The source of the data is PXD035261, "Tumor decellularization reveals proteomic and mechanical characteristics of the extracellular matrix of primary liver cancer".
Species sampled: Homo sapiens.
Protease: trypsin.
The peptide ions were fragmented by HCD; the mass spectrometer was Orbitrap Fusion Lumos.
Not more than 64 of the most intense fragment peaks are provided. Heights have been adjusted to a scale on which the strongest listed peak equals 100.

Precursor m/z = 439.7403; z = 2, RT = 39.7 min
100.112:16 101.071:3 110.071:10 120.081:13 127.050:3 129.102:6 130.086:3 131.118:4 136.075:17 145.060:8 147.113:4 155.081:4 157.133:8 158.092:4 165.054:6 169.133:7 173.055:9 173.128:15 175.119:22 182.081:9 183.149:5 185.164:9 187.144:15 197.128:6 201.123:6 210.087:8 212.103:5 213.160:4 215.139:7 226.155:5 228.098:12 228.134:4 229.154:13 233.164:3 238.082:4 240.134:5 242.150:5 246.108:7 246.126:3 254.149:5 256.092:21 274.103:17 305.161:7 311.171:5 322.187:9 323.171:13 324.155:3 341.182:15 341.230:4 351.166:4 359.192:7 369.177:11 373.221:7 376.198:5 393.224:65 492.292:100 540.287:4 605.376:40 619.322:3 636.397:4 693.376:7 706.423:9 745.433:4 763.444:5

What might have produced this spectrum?
- N(deam)GTLVAFR [near certain]

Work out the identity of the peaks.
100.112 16 n/a
101.071 3 n/a
110.071 10 n/a
120.081 13 F immonium
127.050 3 n/a
129.102 6 n/a
130.086 3 n/a
131.118 4 n/a
136.075 17 n/a
145.060 8 a2+
147.113 4 n/a
155.081 4 n/a
157.133 8 n/a
158.092 4 y1-NH3+
165.054 6 n/a
169.133 7 n/a
173.055 9 b2+
173.128 15 n/a
175.119 22 y1+
182.081 9 n/a
183.149 5 n/a
185.164 9 int(LV-CO)
187.144 15 int(TL-CO)
197.128 6 int(TL-H2O)
201.123 6 n/a
210.087 8 n/a
212.103 5 n/a
213.160 4 int(LV)
215.139 7 int(TL)
226.155 5 n/a
228.098 12 n/a
228.134 4 n/a
229.154 13 n/a
233.164 3 n/a
238.082 4 n/a
240.134 5 n/a
242.150 5 n/a
246.108 7 a3+
246.126 3 n/a
254.149 5 n/a
256.092 21 b3-H2O+
274.103 17 b3+
305.161 7 y2-NH3+
311.171 5 n/a
322.187 9 y2+
323.171 13 n/a
324.155 3 n/a
341.182 15 n/a
341.230 4 n/a
351.166 4 n/a
359.192 7 n/a
369.177 11 b4-H2O+
373.221 7 y7-H2O++
376.198 5 y3-NH3+
393.224 65 y3+
492.292 100 y4+
540.287 4 n/a
605.376 40 y5+
619.322 3 n/a
636.397 4 n/a
693.376 7 n/a
706.423 9 y6+
745.433 4 y7-H2O+
763.444 5 y7+

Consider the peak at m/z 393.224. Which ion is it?
m/z 393.224 corresponds to y3+, i.e. the last 3 residues (AFR), charge 1+.